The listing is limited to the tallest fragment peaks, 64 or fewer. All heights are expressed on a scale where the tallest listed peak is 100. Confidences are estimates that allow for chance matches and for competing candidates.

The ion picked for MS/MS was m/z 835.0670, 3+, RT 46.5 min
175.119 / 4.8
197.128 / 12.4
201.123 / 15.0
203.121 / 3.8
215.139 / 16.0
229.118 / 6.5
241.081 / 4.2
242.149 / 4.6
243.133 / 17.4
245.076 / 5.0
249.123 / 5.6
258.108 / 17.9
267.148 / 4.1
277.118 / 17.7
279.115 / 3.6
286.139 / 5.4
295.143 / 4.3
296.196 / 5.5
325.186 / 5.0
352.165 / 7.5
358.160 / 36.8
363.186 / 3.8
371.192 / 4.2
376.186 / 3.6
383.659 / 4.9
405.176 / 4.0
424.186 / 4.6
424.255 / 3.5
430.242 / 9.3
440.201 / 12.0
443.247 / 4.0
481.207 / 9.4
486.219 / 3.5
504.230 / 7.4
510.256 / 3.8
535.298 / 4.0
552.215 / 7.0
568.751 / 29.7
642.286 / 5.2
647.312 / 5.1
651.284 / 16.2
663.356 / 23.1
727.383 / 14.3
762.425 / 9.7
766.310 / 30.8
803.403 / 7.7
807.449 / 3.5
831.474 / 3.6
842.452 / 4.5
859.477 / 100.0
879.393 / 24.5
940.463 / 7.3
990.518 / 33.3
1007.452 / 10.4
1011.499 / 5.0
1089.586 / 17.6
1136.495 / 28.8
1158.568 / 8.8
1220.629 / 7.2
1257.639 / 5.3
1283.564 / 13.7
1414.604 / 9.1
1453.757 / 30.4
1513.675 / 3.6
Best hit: HADNNVDIQEFMVMPVGAVNFR, probability 99%
PTMs: none
Theoretical neutral mass: 2502.1784 Da
Error: +0.3 ppm
Intensity explained: 69%
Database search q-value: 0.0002
Measured neutral mass: 2502.179 Da
Order not fixed by the main ion series: H1-N5, G17-A18, V19-F21
Assigned peaks: 175.119 (y1), 535.298 (y4), 663.356 (y6), 762.425 (y7), 859.477 (y8), 430.242 (y8 2+), 990.518 (y9), 1089.586 (y10), 1220.629 (y11), 552.215 (b5), 651.284 (b6), 766.310 (b7), 383.659 (b7 2+), 879.393 (b8), 440.201 (b8 2+), 1007.452 (b9), 504.230 (b9 2+), 1136.495 (b10), 568.751 (b10 2+), 1283.564 (b11), 642.286 (b11 2+), 1414.604 (b12), 1513.675 (b13), 842.452 (y8-NH3), 197.128 (internal-PV), 201.123 (internal-DI-CO), 229.118 (internal-DI), 242.149 (internal-IQ), 249.123 (internal-EF-CO), 258.108 (internal-QE), 277.118 (internal-EF), 279.115 (internal-FM), 325.186 (internal-PVGA), 371.192 (internal-IQE), 405.176 (internal-QEF), 424.255 (internal-PVGAV), 486.219 (internal-DIQE)

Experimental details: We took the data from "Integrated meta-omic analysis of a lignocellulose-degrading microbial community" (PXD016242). A cellulose-degrading, methane-producing microbial consortium (SEM1b) enriched from a biogas reactor was grown on spruce cellulose and sampled over its life cycle at eight time points in triplicate flasks. Metaproteomics, with metatranscriptomics and metabolomics, was used to estimate absolute protein and RNA levels and protein-to-RNA ratios per population over time. Experimental condition: organism: SEM1b microbial consortium (Ruminiclostridium thermocellum, Coprothermobacter proteolyticus, Methanothermobacter thermautotrophicus and others); material: cells from culture; medium: spruce cellulose medium; time: 13 h. Protease for the digest: trypsin. Precursors were fragmented using HCD; instrument: Q Exactive.